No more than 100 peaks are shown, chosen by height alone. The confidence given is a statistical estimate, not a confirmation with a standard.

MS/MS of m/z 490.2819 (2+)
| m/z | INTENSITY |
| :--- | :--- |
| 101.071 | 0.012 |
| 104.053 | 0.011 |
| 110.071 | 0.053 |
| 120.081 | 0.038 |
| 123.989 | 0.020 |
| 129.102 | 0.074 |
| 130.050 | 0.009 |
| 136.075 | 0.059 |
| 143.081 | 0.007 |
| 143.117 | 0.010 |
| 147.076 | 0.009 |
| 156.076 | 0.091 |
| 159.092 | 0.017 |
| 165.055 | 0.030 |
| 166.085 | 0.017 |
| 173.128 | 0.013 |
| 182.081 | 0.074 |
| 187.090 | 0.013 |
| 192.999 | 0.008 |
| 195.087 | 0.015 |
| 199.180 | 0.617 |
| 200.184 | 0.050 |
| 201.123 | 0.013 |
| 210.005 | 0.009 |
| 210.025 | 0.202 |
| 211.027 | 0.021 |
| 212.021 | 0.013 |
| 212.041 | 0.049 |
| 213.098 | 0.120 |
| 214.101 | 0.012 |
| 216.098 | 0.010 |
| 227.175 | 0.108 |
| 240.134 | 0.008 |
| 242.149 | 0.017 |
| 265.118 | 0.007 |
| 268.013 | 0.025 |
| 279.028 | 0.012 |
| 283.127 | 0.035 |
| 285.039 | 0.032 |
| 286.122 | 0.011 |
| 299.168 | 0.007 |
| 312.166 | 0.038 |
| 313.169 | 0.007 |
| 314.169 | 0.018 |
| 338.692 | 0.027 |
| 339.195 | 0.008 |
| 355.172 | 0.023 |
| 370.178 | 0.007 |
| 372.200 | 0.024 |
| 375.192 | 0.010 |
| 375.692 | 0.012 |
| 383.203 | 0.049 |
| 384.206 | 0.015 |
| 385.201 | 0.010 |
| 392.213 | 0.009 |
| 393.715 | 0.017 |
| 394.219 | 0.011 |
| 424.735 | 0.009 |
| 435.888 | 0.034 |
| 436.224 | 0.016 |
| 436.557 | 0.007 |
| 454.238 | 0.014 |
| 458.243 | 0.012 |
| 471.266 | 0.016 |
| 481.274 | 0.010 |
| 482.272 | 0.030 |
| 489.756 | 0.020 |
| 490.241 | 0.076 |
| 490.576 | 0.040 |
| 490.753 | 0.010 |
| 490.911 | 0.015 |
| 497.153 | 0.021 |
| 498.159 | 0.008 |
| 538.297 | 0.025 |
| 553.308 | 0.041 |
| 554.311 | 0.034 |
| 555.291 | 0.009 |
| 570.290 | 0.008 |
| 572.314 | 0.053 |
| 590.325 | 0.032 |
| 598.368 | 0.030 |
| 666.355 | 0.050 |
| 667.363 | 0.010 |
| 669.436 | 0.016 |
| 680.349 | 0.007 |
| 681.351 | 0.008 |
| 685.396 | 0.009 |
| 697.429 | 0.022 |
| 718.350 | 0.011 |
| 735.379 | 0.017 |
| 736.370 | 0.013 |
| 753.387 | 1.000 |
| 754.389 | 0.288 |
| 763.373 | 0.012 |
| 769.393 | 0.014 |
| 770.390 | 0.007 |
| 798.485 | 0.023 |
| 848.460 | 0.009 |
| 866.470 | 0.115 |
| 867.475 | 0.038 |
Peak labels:
- 182.081: y1 +Y
- 283.127: y2 +T
- 538.297: y4 +RV
- 666.355: y5 +Q
- 753.387: y6 +S
- 866.470: y7 +I
- 227.175: b2 +LI
- 598.368: b5 +SQR
- 697.429: b6 +V
- 798.485: b7 +T
- 265.118: y2-18
- 735.379: y6-18
- 848.460: y7-18
- 424.735: y7-18^2
- 199.180: a2
- 669.436: a6
- 481.274: precursor-18^2
- 173.128: IS-28 internal
- 201.123: IS internal
- 216.098: SQ internal
- 372.200: SQR internal
- 471.266: SQRV internal
- 101.071: imm. Q
- 136.075: imm. Y
- 200.184: a2+i
- 667.363: y5+i
- 754.389: y6+i
- 867.475: y7+i
Rank 1: LISQRVTY
Reliability: 99%
Modifications: none; Elemental formula: C44H74N12O13; Precursor mass error: -0.6 ppm; Share of listed intensity explained: 60%; Organism: Homo sapiens; Stretches of unproven order: none

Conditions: Material from Homo sapiens was analysed. Experimental condition: material: prefrontal cortex, sarkosyl-insoluble filament extract; clinical group: FTLD-TDP type C; extract: sarkosyl-insoluble, chymotrypsin digest; fraction: 3. Protease: chymotrypsin. Spectra were recorded on Q Exactive Plus using HCD fragmentation.